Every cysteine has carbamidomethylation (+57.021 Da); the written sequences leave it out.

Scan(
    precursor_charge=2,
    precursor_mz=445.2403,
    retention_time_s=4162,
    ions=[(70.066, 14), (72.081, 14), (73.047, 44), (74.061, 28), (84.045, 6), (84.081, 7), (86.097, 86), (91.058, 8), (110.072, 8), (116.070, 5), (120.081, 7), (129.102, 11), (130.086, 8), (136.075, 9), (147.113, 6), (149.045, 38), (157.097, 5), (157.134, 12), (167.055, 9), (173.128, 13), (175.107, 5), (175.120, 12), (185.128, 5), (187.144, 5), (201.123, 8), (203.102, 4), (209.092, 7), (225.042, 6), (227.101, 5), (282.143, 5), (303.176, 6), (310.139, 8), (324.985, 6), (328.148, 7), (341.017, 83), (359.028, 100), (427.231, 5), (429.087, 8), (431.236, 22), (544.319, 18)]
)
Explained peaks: 175.120 is y1, 303.176 is y2, 431.236 is y3, 544.319 is y4, 227.101 is b2-H2O, 328.148 is b3-H2O, 116.070 is a1, 74.061 is imm. T, 84.045 is imm. Q-NH3, 86.097 is imm. L/I
Sequence: [+42.0106]-TTTLQQR 0.99
Molecular formula: C36H64N12O14 | Explained intensity: 29% | Cleavages seen: 4 of 6 | Neutral mass: 888.466 Da | Order taken from the database: T1-T3

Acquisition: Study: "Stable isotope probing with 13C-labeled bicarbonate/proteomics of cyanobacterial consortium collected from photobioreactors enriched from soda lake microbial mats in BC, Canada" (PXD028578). Stable isotope probing with 13C-bicarbonate combined with metaproteomics was used to follow carbon transfer from the cyanobacterium Candidatus Phormidium alkaliphilum to heterotrophic members of an alkaliphilic soda-lake consortium. Cultures from a stirred photobioreactor received 2% 13C bicarbonate under a 16:8 h light:dark cycle. Samples were taken initially and at the end of each day and night over two days. Cell pellets lysed in SDT buffer with bead beating and heating; FASP tryptic digestion; nanoLC on 50 cm PepMap C18 column, 260 min gradient, Q Exactive Plus Orbitrap; 13C/12C of peptides by Calis-p. Recorded for this sample: organism: cyanobacterial consortium (Candidatus Phormidium alkaliphilum with heterotrophic bacteria); material: cell pellet; treatment: 13C-bicarbonate (2% 13C); setting: stirred photobioreactor, 16:8 h light:dark. The proteins were cleaved with trypsin. Precursor fragmentation: HCD.